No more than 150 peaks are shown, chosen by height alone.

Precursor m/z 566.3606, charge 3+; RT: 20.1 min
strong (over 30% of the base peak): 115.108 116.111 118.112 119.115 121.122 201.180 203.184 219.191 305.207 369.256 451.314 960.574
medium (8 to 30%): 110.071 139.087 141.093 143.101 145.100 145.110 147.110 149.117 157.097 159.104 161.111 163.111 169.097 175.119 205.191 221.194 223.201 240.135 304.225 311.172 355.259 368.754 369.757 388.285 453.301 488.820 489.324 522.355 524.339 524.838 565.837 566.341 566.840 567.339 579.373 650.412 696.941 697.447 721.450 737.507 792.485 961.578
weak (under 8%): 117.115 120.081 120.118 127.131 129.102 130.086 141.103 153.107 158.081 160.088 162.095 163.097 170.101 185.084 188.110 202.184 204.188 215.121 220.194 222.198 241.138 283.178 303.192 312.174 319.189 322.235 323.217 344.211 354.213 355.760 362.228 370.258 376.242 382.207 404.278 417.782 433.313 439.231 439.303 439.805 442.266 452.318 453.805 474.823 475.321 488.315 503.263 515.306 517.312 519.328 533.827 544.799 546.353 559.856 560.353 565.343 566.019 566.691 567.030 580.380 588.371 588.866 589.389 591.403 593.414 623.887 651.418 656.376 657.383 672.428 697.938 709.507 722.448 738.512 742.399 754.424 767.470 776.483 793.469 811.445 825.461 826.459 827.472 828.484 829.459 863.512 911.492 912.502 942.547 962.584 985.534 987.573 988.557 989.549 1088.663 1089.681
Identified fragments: 451.31 (y(1) +K(itraq8)) | 522.36 (y(2) +A) | 579.37 (y(3) +G) | 650.41 (y(4) +A) | 721.45 (y(5) +A) | 792.49 (y(6) +A) | 863.51 (y(7) +A) | 960.57 (y(8) +P) | 737.51 (b(1) +(itraq8)-K(itraq8)) | 369.26 (b(1)²⁺) | 417.78 (b(2)²⁺ +P) | 453.30 (b(3)²⁺ +A) | 488.82 (b(4)²⁺ +A) | 524.34 (b(5)²⁺ +A) | 559.86 (b(6)²⁺ +A) | 588.37 (b(7)²⁺ +G) | 623.89 (b(8)²⁺ +A) | 709.51 (a(1)) | 240.14 (int. PAA) | 311.17 (int. PAAA) | 382.21 (int. PAAAA) | 115.11 (reporter ion) | 116.11 (reporter ion) | 117.12 (reporter ion) | 118.11 (reporter ion) | 119.12 (reporter ion) | 120.12 (reporter ion) | 121.12 (reporter ion) | 241.14 (int. PAA+i) | 312.17 (int. PAAA+i) | 369.76 (b(1)²⁺+i) | 370.26 (b(1)²⁺+2i) | 452.32 (y(1)+i) | 453.81 (b(3)²⁺+i) | 489.32 (b(4)²⁺+i) | 524.84 (b(5)²⁺+i) | 560.35 (b(6)²⁺+i) | 580.38 (y(3)+i) | 651.42 (y(4)+i) | 722.45 (y(5)+i) | 738.51 (b(1)+i) | 961.58 (y(8)+i) | 962.58 (y(8)+2i)
Best match: (itraq8)-K(itraq8)PAAAAGAK(itraq8)
Posterior probability: 99%
Alternative assignments: nothing close
Chemical formula: C55[13C]21H133N20[15N]3O19
Calculated monoisotopic mass: 1696.0764 Da
Mass error: -9.7 ppm
Intensity explained: 48%
Cleavages seen: 8 of 8
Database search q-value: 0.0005

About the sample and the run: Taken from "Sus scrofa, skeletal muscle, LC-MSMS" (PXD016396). Sample from Sus scrofa domesticus. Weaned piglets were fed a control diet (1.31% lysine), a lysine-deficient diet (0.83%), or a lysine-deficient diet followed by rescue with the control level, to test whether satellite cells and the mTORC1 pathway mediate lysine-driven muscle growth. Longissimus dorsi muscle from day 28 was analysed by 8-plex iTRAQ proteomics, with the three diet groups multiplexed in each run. Muscle lysed in SDS/urea buffer with PMSF, reduced with TCEP, alkylated with iodoacetamide, trypsin digested, iTRAQ 8-plex labelled, pooled and fractionated; nano-LC-MS/MS on an Orbitrap instrument. Experimental condition: run type: fraction series; strain: Duroc x Landrace x Large White crossbred; material: longissimus dorsi skeletal muscle; multiplexed diets: control (1.31% lysine), lysine deficiency (0.83% lysine), lysine rescue, pooled reference; fraction: 14. Proteins were subjected to digestion with trypsin. Spectra were acquired by HCD fragmentation; the instrument was Orbitrap Fusion.